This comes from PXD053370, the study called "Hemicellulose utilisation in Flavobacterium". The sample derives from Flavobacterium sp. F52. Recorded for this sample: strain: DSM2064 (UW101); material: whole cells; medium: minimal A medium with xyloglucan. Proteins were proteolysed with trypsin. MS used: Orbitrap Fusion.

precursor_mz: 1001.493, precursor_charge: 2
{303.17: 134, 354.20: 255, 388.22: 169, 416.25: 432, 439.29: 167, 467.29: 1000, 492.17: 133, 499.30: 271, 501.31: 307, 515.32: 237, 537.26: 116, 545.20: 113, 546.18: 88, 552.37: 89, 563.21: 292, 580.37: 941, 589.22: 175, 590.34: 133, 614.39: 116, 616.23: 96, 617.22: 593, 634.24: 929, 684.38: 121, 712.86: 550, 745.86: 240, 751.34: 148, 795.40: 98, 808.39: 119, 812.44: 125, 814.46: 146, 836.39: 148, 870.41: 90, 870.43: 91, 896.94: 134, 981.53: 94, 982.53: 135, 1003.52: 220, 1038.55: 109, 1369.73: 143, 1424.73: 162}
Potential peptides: {"DNFDAAPEAASVEALIGLAQ": 0.90}
Modified residues: none
Chemical formula: C87H136N22O32
Theoretical neutral mass: 2000.9691 Da
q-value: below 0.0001
Measured neutral mass: 2000.971 Da
Matched peaks:
{303.17: 134 unassigned, 354.20: 255 unassigned, 388.22: 169 y4, 416.25: 432 unassigned, 439.29: 167 unassigned, 467.29: 1000 unassigned, 492.17: 133 b4, 499.30: 271 unassigned, 501.31: 307 unassigned, 515.32: 237 unassigned, 537.26: 116 unassigned, 545.20: 113 b5-18, 546.18: 88 b5-17, 552.37: 89 unassigned, 563.21: 292 b5, 580.37: 941 unassigned, 589.22: 175 unassigned, 590.34: 133 unassigned, 614.39: 116 y6, 616.23: 96 b6-18, 617.22: 593 b6-17, 634.24: 929 b6, 684.38: 121 unassigned, 712.86: 550 unassigned, 745.86: 240 unassigned, 751.34: 148 unassigned, 795.40: 98 unassigned, 808.39: 119 unassigned, 812.44: 125 unassigned, 814.46: 146 y8, 836.39: 148 unassigned, 870.41: 90 unassigned, 870.43: 91 unassigned, 896.94: 134 unassigned, 981.53: 94 unassigned, 982.53: 135 unassigned, 1003.52: 220 unassigned, 1038.55: 109 unassigned, 1369.73: 143 unassigned, 1424.73: 162 unassigned}